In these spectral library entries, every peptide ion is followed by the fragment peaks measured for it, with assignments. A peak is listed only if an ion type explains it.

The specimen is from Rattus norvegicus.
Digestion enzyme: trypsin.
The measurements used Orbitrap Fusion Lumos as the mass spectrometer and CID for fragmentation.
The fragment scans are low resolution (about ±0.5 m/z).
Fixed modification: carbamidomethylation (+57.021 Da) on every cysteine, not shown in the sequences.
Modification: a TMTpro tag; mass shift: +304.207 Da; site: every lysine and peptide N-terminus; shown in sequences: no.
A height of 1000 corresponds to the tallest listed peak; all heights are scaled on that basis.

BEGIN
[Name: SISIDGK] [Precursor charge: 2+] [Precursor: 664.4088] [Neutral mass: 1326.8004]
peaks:
"364.28","25"[a1] "392.21","160"[b1]
"451.29","113"[y1] "477.24","112"[a2]
"487.37","50"[b2-H2O] "505.33","144"[b2]
"506.33","22"[b2 iso1] "508.33","1000"[y2]
"509.33","101"[y2 iso1] "564.39","43"[a3]
"574.37","32"[b3-H2O] "592.33","135"[b3]
"593.34","21"[b3 iso1] "623.37","232"[y3]
"624.29","22"[y3 iso1] "655.46","263"[precursor-H2O²⁺]
"687.43","51"[b4-H2O] "705.47","111"[b4]
"736.45","93"[y4] "737.37","23"[y4 iso1]
"820.48","957"[b5] "821.43","159"[b5 iso1]
"823.49","326"[y5] "824.47","29"[y5 iso1]
"877.54","71"[b6] "918.65","38"[y6-H2O]
"936.51","135"[y6] "937.52","27"[y6 iso1]
END
Confidence: 99%